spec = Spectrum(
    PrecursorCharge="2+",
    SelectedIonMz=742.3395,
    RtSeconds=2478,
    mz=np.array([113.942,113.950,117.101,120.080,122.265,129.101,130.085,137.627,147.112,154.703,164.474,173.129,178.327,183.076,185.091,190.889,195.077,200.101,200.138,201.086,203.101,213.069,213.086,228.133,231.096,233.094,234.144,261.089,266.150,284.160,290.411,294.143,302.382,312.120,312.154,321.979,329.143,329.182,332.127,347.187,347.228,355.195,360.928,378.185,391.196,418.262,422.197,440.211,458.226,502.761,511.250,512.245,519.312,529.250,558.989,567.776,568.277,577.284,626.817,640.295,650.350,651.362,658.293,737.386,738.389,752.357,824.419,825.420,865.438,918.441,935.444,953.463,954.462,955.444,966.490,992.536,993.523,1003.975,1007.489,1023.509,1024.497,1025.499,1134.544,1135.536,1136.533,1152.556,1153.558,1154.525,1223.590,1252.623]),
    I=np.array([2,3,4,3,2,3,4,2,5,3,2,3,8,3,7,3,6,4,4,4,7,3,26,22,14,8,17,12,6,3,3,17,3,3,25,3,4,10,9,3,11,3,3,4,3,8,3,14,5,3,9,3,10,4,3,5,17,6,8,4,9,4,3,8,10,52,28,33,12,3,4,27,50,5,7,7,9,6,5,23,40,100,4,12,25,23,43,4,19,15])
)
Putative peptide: MEAEGTLPTYERS
Estimated confidence: secure, 99%
Mods: none | Molecular formula: C62H98N16O24S | Calculated monoisotopic mass: 1482.6661 Da | Explained intensity: 19% | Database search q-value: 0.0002 | Precursor neutral mass: 1482.664 Da
Explained peaks:
233.09,a(2)
261.09,b(2)
332.13,b(3)
391.20,y(3)
567.78,y(10)-H2O++
752.36,y(6)
865.44,y(7)
966.49,y(8)
1023.51,y(9)
1134.54,y(10)-H2O
1135.54,y(10)-NH3
1152.56,y(10)
1223.59,y(11)
Likely co-fragmented peptide: ETVQAESSMTALSK (2+), giving y(1) 147.11, b(2) 231.10, y(2) 234.14, y(3) 347.23, b(4) 458.23, y(5) 519.31, y(6) 650.35, y(7) 737.39, y(8) 824.42, y(9) 953.46, y(10) 1024.50

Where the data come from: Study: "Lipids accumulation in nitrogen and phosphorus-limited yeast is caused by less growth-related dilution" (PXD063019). The study's record names Yarrowia lipolytica and Rhodotorula toruloides. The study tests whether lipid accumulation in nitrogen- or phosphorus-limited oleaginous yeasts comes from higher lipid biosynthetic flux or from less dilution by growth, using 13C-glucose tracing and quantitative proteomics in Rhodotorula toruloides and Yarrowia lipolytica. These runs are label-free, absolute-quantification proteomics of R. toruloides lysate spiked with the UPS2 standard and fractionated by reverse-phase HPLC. The sample: strain: IFO0880; material: cells; method: label-free data-dependent acquisition, Orbitrap Fusion Lumos. Protein cleavage by trypsin. The experiment used HCD for fragmentation.